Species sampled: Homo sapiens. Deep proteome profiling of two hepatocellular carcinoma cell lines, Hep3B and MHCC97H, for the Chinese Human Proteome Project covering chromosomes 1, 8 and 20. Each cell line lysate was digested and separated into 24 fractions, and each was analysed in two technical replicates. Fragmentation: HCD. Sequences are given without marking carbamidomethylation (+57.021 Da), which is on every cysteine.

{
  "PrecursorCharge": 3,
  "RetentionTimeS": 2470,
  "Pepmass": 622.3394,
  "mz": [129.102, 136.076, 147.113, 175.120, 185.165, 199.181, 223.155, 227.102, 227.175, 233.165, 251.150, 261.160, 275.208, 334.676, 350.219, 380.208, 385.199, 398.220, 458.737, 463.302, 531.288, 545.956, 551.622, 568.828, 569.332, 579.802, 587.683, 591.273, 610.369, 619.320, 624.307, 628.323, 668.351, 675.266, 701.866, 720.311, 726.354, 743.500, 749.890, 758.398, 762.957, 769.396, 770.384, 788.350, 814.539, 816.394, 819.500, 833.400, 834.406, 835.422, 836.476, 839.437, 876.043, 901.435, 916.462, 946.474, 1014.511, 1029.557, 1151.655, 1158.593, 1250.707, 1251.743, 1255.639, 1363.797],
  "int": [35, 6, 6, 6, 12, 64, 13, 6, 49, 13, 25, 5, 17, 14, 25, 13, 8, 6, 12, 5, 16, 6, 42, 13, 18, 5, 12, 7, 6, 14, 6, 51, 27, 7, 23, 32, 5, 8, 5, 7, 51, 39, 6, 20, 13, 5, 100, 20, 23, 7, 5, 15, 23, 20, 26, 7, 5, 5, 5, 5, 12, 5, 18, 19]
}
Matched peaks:
175.120: y1
531.288: y4
668.351: y5
334.676: y5++
769.396: y6
385.199: y6++
916.462: y7
458.737: y7++
1029.557: y8
1158.593: y9
579.802: y9++
1255.639: y10
628.323: y10++
701.866: y11++
758.398: y12++
551.622: y13+++
350.219: b3
463.302: b4
610.369: b5
836.476: b7
619.320: y10-H2O++
749.890: y12-NH3++
185.165: a2
398.220: internal HLF
First choice: LVHLFPELFTHENLR
Match probability: 0.99
Lower-ranked matches: n/a
Modifications: none
Molecular formula: C88H133N23O22
Calculated monoisotopic mass: 1863.9996 Da
Precursor error: -1.7 ppm
Matched intensity: 35%
Cleavages seen: 11 of 14
Species: Homo sapiens
Order taken from the database: L1-V2, E12-L14